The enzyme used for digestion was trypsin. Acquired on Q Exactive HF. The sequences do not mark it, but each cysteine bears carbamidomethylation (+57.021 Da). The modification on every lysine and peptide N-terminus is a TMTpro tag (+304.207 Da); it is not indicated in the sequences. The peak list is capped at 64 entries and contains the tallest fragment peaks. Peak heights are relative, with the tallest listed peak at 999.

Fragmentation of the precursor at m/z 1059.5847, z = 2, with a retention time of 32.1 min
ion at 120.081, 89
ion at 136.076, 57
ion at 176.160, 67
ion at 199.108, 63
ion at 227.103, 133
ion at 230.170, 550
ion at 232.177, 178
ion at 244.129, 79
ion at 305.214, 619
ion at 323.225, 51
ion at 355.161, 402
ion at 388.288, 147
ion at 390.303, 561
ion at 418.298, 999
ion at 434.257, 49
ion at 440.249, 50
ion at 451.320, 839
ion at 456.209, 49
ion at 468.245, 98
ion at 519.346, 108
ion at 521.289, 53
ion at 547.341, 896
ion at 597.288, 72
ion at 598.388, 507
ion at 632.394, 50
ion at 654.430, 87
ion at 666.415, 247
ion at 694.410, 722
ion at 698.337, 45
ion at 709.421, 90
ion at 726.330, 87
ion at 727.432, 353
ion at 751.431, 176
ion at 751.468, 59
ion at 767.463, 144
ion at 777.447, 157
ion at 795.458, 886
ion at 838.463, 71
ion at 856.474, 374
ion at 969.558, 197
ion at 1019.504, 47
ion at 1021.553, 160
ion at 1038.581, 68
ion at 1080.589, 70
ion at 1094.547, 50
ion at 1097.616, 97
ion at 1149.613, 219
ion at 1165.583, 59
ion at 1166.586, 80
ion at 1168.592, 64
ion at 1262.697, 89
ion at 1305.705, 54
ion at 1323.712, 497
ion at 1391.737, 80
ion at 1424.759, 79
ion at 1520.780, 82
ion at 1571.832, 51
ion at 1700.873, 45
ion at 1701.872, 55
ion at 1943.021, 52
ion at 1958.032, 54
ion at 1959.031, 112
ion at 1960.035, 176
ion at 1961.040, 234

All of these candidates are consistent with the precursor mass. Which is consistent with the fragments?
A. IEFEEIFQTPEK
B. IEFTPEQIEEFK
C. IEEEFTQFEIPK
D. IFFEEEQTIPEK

Result: B, IEFTPEQIEEFK. Matches (b and y ions) = 7 for A, 19 for B, 5 for C and 3 for D.

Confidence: 99%
Assignments:
120.081 → immonium F
199.108 → int(TP)
227.103 → int(PE)
305.214 → intact tag
355.161 → int(PEQ)
390.303 → a1
418.298 → b1
451.320 → y1
456.209 → int(TPEQ)
468.245 → int(PEQI)
519.346 → a2
547.341 → b2
597.288 → int(PEQIE)
598.388 → y2
666.415 → a3
694.410 → b3
709.421 → y3-H2O
726.330 → int(PEQIEE)
727.432 → y3
767.463 → a4
777.447 → b4-H2O
795.458 → b4
838.463 → y4-H2O
856.474 → y4
969.558 → y5
1021.553 → b6
1080.589 → y6-NH3
1097.616 → y6
1149.613 → b7
1262.697 → b8
1305.705 → y8-H2O
1323.712 → y8
1391.737 → b9
1424.759 → y9
1520.780 → b10
1571.832 → y10
1700.873 → y11
1701.872 → y11+i